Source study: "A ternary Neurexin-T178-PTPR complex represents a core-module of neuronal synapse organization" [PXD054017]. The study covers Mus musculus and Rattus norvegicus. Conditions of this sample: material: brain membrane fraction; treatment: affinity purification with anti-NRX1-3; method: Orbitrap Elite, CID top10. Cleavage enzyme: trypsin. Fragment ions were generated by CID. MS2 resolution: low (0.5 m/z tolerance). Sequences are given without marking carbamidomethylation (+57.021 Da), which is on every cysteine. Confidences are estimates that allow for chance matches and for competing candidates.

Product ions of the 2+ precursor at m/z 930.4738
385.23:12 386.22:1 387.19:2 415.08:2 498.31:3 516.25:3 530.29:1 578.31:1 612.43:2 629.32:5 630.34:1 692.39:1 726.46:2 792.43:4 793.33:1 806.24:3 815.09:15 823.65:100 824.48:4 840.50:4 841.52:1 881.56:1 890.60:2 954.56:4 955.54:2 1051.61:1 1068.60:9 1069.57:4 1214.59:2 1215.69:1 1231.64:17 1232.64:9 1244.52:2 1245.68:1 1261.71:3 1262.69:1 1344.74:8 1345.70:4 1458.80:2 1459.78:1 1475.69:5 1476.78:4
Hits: {"VDPGFIYNNNNNLPLR": "99%"}
PTMs: none; Elemental formula: C83H126N24O25; Precursor error: +0.2 ppm; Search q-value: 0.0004; Precursor neutral mass: 1858.933 Da; Residues the ladder does not order: V1-D2, P3-F5, N12-L13, P14-R16
Marked peaks: 385.23 y3, 386.22 y3 13C, 516.25 b5, 612.43 y5, 629.32 b6, 630.34 b6 13C, 726.46 y6, 792.43 b7, 793.33 b7 13C, 823.65 y14++, 840.50 y7, 841.52 y7 13C, 954.56 y8, 955.54 y8 13C, 1068.60 y9, 1069.57 y9 13C, 1231.64 y10, 1232.64 y10 13C, 1344.74 y11, 1458.80 b13-NH3, 1459.78 b13-NH3 13C, 1475.69 b13, 1476.78 b13 13C